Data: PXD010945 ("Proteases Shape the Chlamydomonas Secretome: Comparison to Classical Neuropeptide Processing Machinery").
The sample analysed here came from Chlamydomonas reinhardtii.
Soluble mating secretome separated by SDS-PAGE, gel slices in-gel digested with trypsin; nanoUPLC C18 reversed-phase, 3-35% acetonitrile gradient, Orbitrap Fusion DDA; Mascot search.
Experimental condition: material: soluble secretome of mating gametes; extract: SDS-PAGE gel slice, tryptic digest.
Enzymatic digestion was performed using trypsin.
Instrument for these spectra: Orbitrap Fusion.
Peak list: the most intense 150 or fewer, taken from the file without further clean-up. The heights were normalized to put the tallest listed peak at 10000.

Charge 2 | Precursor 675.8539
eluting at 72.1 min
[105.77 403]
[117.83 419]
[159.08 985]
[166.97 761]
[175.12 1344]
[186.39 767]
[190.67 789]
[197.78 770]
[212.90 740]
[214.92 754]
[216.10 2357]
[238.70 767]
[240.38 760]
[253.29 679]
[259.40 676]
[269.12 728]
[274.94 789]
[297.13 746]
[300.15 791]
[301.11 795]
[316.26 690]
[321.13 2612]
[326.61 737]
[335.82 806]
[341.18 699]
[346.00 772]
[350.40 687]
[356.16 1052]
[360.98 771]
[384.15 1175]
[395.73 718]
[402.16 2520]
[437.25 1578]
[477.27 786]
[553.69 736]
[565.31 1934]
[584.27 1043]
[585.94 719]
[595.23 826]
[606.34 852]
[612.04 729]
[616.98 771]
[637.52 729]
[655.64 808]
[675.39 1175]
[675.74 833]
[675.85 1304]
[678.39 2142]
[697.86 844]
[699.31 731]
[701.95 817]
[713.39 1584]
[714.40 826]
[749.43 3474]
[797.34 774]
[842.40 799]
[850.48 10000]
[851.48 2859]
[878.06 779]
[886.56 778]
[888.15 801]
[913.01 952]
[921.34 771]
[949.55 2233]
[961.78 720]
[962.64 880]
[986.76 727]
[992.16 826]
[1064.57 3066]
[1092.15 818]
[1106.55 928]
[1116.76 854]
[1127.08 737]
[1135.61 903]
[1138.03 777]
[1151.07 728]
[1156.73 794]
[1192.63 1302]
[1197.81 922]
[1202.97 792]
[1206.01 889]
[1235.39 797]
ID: TGGADVTALQYVR, probability 99%
Molecular formula: C58H95N17O20; Calculated monoisotopic mass: 1349.6939 Da; Intensity explained: 44%; Taxon: Chlamydomonas reinhardtii
Fragment matches:
159.08,b2
175.12,y1
216.10,b3
301.11,internal-GGAD
384.15,b5-H2O
402.16,b5
437.25,y3
565.31,y4
584.27,b7-H2O
675.85,precursor++
678.39,y5
749.43,y6
850.48,y7
851.48,y7 isotope
949.55,y8
1064.57,y9
1135.61,y10
1192.63,y11